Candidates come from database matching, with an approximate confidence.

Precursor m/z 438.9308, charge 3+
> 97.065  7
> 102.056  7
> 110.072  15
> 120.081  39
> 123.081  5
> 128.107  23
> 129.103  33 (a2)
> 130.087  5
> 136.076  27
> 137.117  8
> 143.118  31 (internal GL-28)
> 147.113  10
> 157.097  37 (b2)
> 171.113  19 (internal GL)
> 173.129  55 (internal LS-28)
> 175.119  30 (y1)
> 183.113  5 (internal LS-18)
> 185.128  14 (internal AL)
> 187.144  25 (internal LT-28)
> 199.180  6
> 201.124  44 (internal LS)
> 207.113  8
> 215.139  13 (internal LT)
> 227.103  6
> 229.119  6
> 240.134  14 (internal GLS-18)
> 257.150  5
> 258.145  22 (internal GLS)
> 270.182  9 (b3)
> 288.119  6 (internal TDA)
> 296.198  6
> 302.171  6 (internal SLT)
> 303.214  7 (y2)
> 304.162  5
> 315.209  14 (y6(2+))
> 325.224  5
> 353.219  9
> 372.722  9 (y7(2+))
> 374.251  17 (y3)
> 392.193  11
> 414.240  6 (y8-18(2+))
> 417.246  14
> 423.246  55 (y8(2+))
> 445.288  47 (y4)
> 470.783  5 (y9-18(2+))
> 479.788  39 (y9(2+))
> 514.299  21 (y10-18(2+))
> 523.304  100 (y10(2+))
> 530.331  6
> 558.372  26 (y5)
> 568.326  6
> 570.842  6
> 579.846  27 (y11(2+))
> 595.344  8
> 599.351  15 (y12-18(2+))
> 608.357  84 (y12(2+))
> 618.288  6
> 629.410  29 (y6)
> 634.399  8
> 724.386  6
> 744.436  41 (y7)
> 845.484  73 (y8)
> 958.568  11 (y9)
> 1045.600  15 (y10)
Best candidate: VGLSLTDALAAKR
Conf.: 99%
Mods: none | Theoretical neutral mass: 1313.7667 Da | Intensity explained: 79% | Backbone bonds with an ion: 12 of 12 | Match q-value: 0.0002 | Source protein: Actin-histidine N-methyltransferase (Setd3, Q9W3U1) | Protein positions: 391-403 | Observed mass: 1313.771 Da | Residues the ladder does not order: none

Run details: The sample derives from Drosophila melanogaster. Recorded for this sample: strain: S2R+; material: cells; silac mix: Hakai knockdown (heavy) vs lacZ control knockdown (light), forward. Protease used: trypsin. Spectra were acquired by HCD fragmentation; the instrument was Q Exactive Plus.